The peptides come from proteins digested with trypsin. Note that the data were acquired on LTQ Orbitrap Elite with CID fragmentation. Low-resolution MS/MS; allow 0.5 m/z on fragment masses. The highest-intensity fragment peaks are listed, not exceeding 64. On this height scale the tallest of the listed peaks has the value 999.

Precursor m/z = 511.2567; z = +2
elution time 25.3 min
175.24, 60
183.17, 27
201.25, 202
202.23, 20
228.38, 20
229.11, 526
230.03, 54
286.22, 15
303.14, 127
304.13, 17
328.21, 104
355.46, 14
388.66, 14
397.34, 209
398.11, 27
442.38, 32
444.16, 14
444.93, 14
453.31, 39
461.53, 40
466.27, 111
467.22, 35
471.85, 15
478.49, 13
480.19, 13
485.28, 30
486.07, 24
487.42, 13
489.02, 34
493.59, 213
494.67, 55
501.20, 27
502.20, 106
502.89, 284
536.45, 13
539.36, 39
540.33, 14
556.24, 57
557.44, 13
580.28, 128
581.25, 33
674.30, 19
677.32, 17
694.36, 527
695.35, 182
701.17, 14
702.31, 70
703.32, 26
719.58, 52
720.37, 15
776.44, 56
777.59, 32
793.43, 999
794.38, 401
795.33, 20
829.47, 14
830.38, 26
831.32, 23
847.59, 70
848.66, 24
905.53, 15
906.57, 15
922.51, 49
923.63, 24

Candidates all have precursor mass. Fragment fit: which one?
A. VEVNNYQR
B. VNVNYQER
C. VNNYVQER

Answer: A
Matched fragment ions of the b and y series: 15 for A, 6 for B and 7 for C.

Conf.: confident, 99%
Matched peaks: 175.24 -> y1 | 303.14 -> y2 | 466.27 -> y3 | 580.28 -> y4 | 694.36 -> y5 | 793.43 -> y6 | 397.34 -> y6 2+ | 922.51 -> y7 | 229.11 -> b2 | 328.21 -> b3 | 442.38 -> b4 | 556.24 -> b5 | 776.44 -> y6-NH3 | 539.36 -> b5-NH3 | 702.31 -> b6-NH3 | 830.38 -> b7-NH3 | 201.25 -> a2 | 502.20 -> parent-H2O 2+ | 467.22 -> y3 iso1 | 540.33 -> b5-NH3 iso1 | 581.25 -> y4 iso1 | 695.35 -> y5 iso1 | 703.32 -> b6-NH3 iso1 | 777.59 -> y6-NH3 iso1 | 794.38 -> y6 iso1 | 923.63 -> y7 iso1